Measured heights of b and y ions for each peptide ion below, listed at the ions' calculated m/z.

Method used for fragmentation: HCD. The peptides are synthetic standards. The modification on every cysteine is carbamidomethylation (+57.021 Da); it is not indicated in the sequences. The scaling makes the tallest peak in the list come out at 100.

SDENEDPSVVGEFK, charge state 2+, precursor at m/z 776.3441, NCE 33
<mz>1220.579</mz><i>9.4</i> <y11>
<mz>1106.536</mz><i>10.6</i> <y10>
<mz>977.494</mz><i>27.5</i> <y9>
<mz>862.467</mz><i>100.0</i> <y8>
<mz>765.414</mz><i>10.1</i> <y7>
<mz>678.382</mz><i>11.0</i> <y6>
<mz>579.314</mz><i>34.1</i> <y5>
<mz>575.194</mz><i>9.9</i> <b5>
<mz>480.245</mz><i>43.2</i> <y4>
<mz>446.152</mz><i>10.1</i> <b4>
<mz>431.737</mz><i>5.8</i> <y8++>
<mz>423.224</mz><i>6.8</i> <y3>
<mz>332.109</mz><i>13.0</i> <b3>
<mz>294.181</mz><i>30.2</i> <y2>
<mz>203.066</mz><i>29.0</i> <b2>
<mz>147.113</mz><i>21.2</i> <y1>

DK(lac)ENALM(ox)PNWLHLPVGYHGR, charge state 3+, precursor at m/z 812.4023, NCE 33
<mz>1545.807</mz><i>22.5</i> <y13>
<mz>1448.755</mz><i>2.3</i> <y12>
<mz>1334.712</mz><i>5.8</i> <y11>
<mz>1160.586</mz><i>1.5</i> <y19++>
<mz>1148.632</mz><i>17.7</i> <y10>
<mz>1060.528</mz><i>6.5</i> <y18++>
<mz>1035.548</mz><i>48.1</i> <y9>
<mz>996.007</mz><i>6.2</i> <y17++>
<mz>938.986</mz><i>5.3</i> <y16++>
<mz>903.467</mz><i>7.3</i> <y15++>
<mz>898.489</mz><i>30.5</i> <y8>
<mz>874.427</mz><i>2.7</i> <b14++>
<mz>846.925</mz><i>11.0</i> <y14++>
<mz>785.405</mz><i>100.0</i> <y7>
<mz>773.407</mz><i>48.9</i> <y13++>
<mz>743.357</mz><i>4.6</i> <b6>
<mz>724.881</mz><i>2.7</i> <y12++>
<mz>688.353</mz><i>2.4</i> <y6>
<mz>667.859</mz><i>3.3</i> <y11++>
<mz>630.273</mz><i>17.6</i> <b5>
<mz>589.284</mz><i>11.4</i> <y5>
<mz>559.236</mz><i>3.6</i> <b4>
<mz>518.278</mz><i>1.8</i> <y9++>
<mz>445.193</mz><i>17.4</i> <b3>
<mz>393.206</mz><i>1.9</i> <y7++>
<mz>369.199</mz><i>5.8</i> <y3>
<mz>316.150</mz><i>33.9</i> <b2>
<mz>232.140</mz><i>4.3</i> <y2>
<mz>175.119</mz><i>10.5</i> <y1>

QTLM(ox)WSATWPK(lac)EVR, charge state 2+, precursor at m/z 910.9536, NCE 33
<mz>1331.674</mz><i>31.0</i> <y10>
<mz>1145.595</mz><i>69.0</i> <y9>
<mz>1058.563</mz><i>46.1</i> <y8>
<mz>987.526</mz><i>40.9</i> <y7>
<mz>886.478</mz><i>39.0</i> <y6>
<mz>700.399</mz><i>100.0</i> <y5>
<mz>603.346</mz><i>3.5</i> <y4>
<mz>403.230</mz><i>5.0</i> <y3>
<mz>274.187</mz><i>11.4</i> <y2>
<mz>175.119</mz><i>13.9</i> <y1>

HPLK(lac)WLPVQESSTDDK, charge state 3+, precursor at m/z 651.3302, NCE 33
<mz>1105.501</mz><i>98.1</i> <y10>
<mz>1043.604</mz><i>17.8</i> <b8>
<mz>1008.448</mz><i>29.6</i> <y9>
<mz>944.535</mz><i>9.1</i> <b7>
<mz>909.380</mz><i>61.9</i> <y8>
<mz>859.436</mz><i>11.0</i> <y14++>
<mz>847.482</mz><i>99.0</i> <b6>
<mz>781.321</mz><i>54.2</i> <y7>
<mz>734.398</mz><i>100.0</i> <b5>
<mz>694.372</mz><i>23.7</i> <b11++>
<mz>652.278</mz><i>54.9</i> <y6>
<mz>565.246</mz><i>30.9</i> <y5>
<mz>553.254</mz><i>21.5</i> <y10++>
<mz>548.319</mz><i>72.8</i> <b4>
<mz>478.214</mz><i>23.1</i> <y4>
<mz>472.771</mz><i>14.5</i> <b7++>
<mz>424.245</mz><i>9.5</i> <b6++>
<mz>377.167</mz><i>17.8</i> <y3>
<mz>367.703</mz><i>28.6</i> <b5++>
<mz>262.140</mz><i>42.1</i> <y2>
<mz>235.119</mz><i>46.0</i> <b2>
<mz>147.113</mz><i>99.6</i> <y1>

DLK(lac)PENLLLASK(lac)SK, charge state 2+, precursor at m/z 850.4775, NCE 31
<mz>1471.837</mz><i>0.7</i> <y12>
<mz>1271.721</mz><i>100.0</i> <y11>
<mz>1174.668</mz><i>1.1</i> <y10>
<mz>1045.625</mz><i>2.8</i> <y9>
<mz>995.541</mz><i>2.7</i> <b8>
<mz>931.582</mz><i>6.1</i> <y8>
<mz>882.457</mz><i>4.4</i> <b7>
<mz>818.498</mz><i>15.4</i> <y7>
<mz>736.422</mz><i>16.4</i> <y12++>
<mz>733.909</mz><i>1.7</i> <b12++>
<mz>705.414</mz><i>16.0</i> <y6>
<mz>655.330</mz><i>1.4</i> <b5>
<mz>636.364</mz><i>16.2</i> <y11++>
<mz>592.330</mz><i>27.0</i> <y5>
<mz>521.293</mz><i>18.2</i> <y4>
<mz>434.261</mz><i>4.7</i> <y3>
<mz>429.234</mz><i>64.8</i> <b3>
<mz>234.145</mz><i>10.5</i> <y2>
<mz>229.118</mz><i>23.0</i> <b2>
<mz>147.113</mz><i>9.2</i> <y1>

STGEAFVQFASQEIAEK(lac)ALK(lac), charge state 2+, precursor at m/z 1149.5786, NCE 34
<mz>1705.901</mz><i>36.5</i> <y14>
<mz>1478.774</mz><i>62.6</i> <y12>
<mz>1331.705</mz><i>54.5</i> <y11>
<mz>1260.668</mz><i>39.2</i> <y10>
<mz>1173.636</mz><i>25.3</i> <y9>
<mz>916.535</mz><i>37.8</i> <y7>
<mz>803.451</mz><i>100.0</i> <y6>
<mz>732.414</mz><i>69.9</i> <y5>
<mz>593.257</mz><i>27.3</i> <b6>
<mz>446.188</mz><i>37.8</i> <b5>
<mz>189.087</mz><i>27.1</i> <b2>

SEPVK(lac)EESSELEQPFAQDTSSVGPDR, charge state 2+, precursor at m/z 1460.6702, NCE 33
<mz>1746.829</mz><i>11.4</i> <y16>
<mz>1633.745</mz><i>20.4</i> <y15>
<mz>1504.703</mz><i>14.8</i> <y14>
<mz>1376.644</mz><i>100.0</i> <y13>
<mz>1279.591</mz><i>10.4</i> <y12>
<mz>1132.523</mz><i>20.9</i> <y11>
<mz>1061.486</mz><i>20.9</i> <y10>
<mz>958.436</mz><i>11.4</i> <b8>
<mz>933.427</mz><i>26.8</i> <y9>
<mz>818.400</mz><i>45.4</i> <y8>
<mz>742.362</mz><i>20.5</i> <b6>
<mz>717.353</mz><i>13.3</i> <y7>
<mz>630.321</mz><i>14.7</i> <y6>
<mz>613.319</mz><i>11.5</i> <b5>
<mz>543.289</mz><i>15.2</i> <y5>
<mz>444.220</mz><i>68.2</i> <y4>
<mz>413.203</mz><i>7.5</i> <b4>
<mz>387.199</mz><i>12.5</i> <y3>
<mz>314.135</mz><i>11.0</i> <b3>
<mz>217.082</mz><i>6.9</i> <b2>
<mz>175.119</mz><i>23.1</i> <y1>